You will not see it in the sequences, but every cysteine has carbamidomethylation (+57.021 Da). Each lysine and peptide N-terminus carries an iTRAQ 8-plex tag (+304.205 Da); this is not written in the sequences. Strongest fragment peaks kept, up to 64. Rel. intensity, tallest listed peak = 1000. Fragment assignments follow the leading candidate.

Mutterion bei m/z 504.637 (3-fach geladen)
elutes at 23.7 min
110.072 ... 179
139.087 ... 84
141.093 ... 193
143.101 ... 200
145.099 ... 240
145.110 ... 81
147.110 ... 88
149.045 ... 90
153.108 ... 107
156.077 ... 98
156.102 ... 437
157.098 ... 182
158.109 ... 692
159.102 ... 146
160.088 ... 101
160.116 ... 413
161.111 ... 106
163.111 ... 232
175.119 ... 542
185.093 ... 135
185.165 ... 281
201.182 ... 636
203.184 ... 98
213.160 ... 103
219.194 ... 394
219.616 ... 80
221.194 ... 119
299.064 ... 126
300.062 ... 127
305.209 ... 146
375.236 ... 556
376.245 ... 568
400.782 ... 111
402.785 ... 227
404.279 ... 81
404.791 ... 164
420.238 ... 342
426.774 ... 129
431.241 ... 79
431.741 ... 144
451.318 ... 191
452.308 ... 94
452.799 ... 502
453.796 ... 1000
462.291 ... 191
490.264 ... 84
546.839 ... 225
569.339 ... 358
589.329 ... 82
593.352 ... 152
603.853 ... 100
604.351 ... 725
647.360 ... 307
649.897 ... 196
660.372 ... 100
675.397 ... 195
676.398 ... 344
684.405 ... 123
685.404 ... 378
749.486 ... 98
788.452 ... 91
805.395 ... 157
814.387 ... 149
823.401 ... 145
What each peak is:
- 175.12: y1
- 375.24: y3
- 420.24: b1
- 426.77: b2²⁺
- 462.29: b3²⁺
- 490.26: y4
- 546.84: y7²⁺
- 569.34: b5²⁺
- 589.33: y5
- 603.85: b6-H2O²⁺
- 604.35: b6-NH3²⁺
- 660.37: y6
Match: DKAVDSLR
Conf.: near certain, 99%
Elemental formula: C51[13C]14H114N18[15N]2O20 | Calculated monoisotopic mass: 1510.8929 Da | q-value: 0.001 | Measured neutral mass: 1510.889 Da

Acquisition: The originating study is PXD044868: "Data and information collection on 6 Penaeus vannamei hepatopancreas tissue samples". The sample is from Penaeus vannamei. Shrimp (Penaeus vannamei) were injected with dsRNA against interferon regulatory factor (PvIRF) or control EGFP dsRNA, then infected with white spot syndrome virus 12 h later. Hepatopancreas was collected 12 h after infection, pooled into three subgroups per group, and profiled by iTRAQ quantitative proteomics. Proteolysis was carried out with trypsin. Recorded on Q Exactive HF.